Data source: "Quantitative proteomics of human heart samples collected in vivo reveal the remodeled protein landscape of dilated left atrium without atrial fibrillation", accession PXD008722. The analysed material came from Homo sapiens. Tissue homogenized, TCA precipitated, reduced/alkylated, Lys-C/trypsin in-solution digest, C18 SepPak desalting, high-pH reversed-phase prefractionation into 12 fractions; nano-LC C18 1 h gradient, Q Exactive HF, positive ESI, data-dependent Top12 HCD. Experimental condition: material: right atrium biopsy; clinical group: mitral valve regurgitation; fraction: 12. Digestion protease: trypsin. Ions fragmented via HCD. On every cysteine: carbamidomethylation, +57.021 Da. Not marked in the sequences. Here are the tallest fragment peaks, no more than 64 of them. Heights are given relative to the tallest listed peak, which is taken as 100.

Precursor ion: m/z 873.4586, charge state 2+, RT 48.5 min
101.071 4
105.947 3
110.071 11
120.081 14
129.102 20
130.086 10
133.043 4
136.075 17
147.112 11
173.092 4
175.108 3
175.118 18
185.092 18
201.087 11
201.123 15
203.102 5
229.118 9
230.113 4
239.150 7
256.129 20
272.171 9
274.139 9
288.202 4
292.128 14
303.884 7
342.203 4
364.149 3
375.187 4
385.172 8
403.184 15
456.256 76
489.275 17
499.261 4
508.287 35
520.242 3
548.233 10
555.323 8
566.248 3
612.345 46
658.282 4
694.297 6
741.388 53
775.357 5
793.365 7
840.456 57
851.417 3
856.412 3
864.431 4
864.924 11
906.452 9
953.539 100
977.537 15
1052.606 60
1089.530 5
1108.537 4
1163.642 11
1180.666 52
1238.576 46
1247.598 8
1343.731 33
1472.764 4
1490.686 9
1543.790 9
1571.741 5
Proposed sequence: TTAEYQVLVEGVPSPR
Assignment confidence: secure, 99%
Runners-up: none found
Chemical formula: C77H124N20O26
Precursor error: +1.8 ppm
Bonds covered: 13 of 15
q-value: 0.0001
Measured neutral mass: 1744.903 Da
Order not fixed by the main ion series: P13-S14
Annotation: 175.118 -> y1, 272.171 -> y2, 456.256 -> y4, 555.323 -> y5, 612.345 -> y6, 741.388 -> y7, 840.456 -> y8, 953.539 -> y9, 1052.606 -> y10, 1180.666 -> y11, 1343.731 -> y12, 1472.764 -> y13, 203.102 -> b2, 274.139 -> b3, 403.184 -> b4, 566.248 -> b5, 694.297 -> b6, 793.365 -> b7, 906.452 -> b8, 1163.642 -> y11-NH3, 185.092 -> b2-H2O, 256.129 -> b3-H2O, 385.172 -> b4-H2O, 548.233 -> b5-H2O, 775.357 -> b7-H2O, 175.108 -> a2, 375.187 -> a4, 173.092 -> int. TA, 201.087 -> int. AE, 201.123 -> int. VE-CO, 229.118 -> int. VE, 292.128 -> int. YQ, 342.203 -> int. LVE, 364.149 -> int. AEY, 520.242 -> int. EYQV, 101.071 -> imm(Q), 136.075 -> imm(Y)
Apparently also in the isolation window: VRGGEGTGYFVDFSVR (2+), giving 499.261 -> b5, 508.287 -> y4, 1089.530 -> y9, 1238.576 -> b12, 1247.598 -> y11, 1490.686 -> y14, 1571.741 -> b15